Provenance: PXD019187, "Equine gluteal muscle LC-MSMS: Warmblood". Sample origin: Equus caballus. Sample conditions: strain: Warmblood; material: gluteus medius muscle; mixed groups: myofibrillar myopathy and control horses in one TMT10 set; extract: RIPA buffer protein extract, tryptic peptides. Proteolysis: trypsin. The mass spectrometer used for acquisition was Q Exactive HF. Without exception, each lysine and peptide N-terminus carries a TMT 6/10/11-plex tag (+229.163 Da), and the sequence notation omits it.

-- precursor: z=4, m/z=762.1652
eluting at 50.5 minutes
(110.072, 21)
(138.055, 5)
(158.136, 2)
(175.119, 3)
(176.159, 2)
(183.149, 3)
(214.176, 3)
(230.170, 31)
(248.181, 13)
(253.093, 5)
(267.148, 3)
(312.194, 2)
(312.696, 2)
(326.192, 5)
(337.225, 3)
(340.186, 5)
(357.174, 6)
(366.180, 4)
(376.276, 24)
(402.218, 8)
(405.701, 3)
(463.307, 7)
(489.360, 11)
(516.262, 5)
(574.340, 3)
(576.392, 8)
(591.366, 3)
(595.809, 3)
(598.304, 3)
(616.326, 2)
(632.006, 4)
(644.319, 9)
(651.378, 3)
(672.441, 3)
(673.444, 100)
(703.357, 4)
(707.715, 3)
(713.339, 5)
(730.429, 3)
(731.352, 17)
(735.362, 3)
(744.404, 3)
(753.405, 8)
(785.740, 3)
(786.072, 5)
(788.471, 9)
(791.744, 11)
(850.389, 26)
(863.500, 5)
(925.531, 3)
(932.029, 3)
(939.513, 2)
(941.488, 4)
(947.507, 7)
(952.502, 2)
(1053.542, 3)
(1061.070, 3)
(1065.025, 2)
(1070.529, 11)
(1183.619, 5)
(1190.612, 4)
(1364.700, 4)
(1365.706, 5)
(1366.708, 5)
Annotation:
ion	m/z
y1 +K	376.276
y2 +L	489.360
y3 +S	576.392
y4 +P	673.444
y4++	337.225
y5 +D	788.471
y6 +H	925.531
y11++	863.500
y12++ +H	932.029
b2 +GD	402.218
b3 +N	516.262
b4 +Q	644.319
b5 +S	731.352
b7 +PI	941.488
b8 +E	1070.529
b9 +L	1183.619
b13++	947.507
b13+++	632.006
b15++ +IN	1061.070
b15+++	707.715
b16+++ +H	753.405
b17+++ +D	791.744
b5-H2O	713.339
a4	616.326
a5	703.357
int(HD)	253.093
int(PIE)	340.186
int(TKD)	574.340
Imm-H	110.072
cleaved tag	230.170
Best match: GDNQSPIELHTKDINHDPSLK (prob. 99%)
Molecular formula: C124[13C]12H220N33[15N]3O42
Calculated monoisotopic mass: 3044.6499 Da
Error: -6.0 ppm
Share of listed intensity explained: 69%
Cleavages seen: 15 of 20
Measured neutral mass: 3044.632 Da